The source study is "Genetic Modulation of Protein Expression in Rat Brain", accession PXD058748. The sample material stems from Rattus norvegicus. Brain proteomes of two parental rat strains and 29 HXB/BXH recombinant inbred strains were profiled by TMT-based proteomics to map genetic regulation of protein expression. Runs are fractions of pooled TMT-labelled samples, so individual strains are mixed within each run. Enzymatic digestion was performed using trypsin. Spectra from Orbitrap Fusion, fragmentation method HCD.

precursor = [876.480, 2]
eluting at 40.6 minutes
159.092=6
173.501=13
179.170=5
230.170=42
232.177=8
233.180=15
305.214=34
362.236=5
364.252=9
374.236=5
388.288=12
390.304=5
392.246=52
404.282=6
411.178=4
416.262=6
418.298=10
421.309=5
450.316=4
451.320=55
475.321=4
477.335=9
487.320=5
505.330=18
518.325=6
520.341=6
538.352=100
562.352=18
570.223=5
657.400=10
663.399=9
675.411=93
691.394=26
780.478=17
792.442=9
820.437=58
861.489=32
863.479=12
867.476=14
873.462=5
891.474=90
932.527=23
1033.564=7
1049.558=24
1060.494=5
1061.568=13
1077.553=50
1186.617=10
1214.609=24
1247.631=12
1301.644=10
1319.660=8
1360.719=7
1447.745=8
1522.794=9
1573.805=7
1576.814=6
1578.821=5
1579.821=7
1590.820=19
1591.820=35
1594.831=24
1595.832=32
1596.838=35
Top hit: [+304.2071]-SLGEEAWHSK[+304.2071]
Conf.: 99%
Not ruled out: none in contention
Mods: a TMTpro tag on the N-terminus and a TMTpro tag on K10
Formula: C66[13C]14H124N16[15N]4O23
Calculated monoisotopic mass: 1750.9499 Da
Matched intensity: 69%
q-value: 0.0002
Protein: Neural cell adhesion molecule 1 (Ncam1, P13596)
Species: Rattus norvegicus
Neutral mass: 1750.945 Da
What each peak is:
159.092=6 "immonium W"
173.501=13 "none"
179.170=5 "none"
230.170=42 "none"
232.177=8 "none"
233.180=15 "none"
305.214=34 "cleaved tag"
362.236=5 "none"
364.252=9 "a1"
374.236=5 "none"
388.288=12 "none"
390.304=5 "none"
392.246=52 "b1"
404.282=6 "none"
411.178=4 "internal WHS"
416.262=6 "none"
418.298=10 "none"
421.309=5 "none"
450.316=4 "none"
451.320=55 "y1"
475.321=4 "none"
477.335=9 "a2"
487.320=5 "b2-18"
505.330=18 "b2"
518.325=6 "none"
520.341=6 "y2-18"
538.352=100 "y2"
562.352=18 "b3"
570.223=5 "none"
657.400=10 "y3-18"
663.399=9 "a4"
675.411=93 "y3"
691.394=26 "b4"
780.478=17 "none"
792.442=9 "a5"
820.437=58 "b5"
861.489=32 "y4"
863.479=12 "a6"
867.476=14 "precursor-18^2+"
873.462=5 "b6-18"
891.474=90 "b6"
932.527=23 "y5"
1033.564=7 "none"
1049.558=24 "a7"
1060.494=5 "none"
1061.568=13 "y6"
1077.553=50 "b7"
1186.617=10 "a8"
1214.609=24 "b8"
1247.631=12 "y8"
1301.644=10 "b9"
1319.660=8 "none"
1360.719=7 "y9"
1447.745=8 "none"
1522.794=9 "none"
1573.805=7 "none"
1576.814=6 "none"
1578.821=5 "none"
1579.821=7 "none"
1590.820=19 "none"
1591.820=35 "none"
1594.831=24 "none"
1595.832=32 "none"
1596.838=35 "none"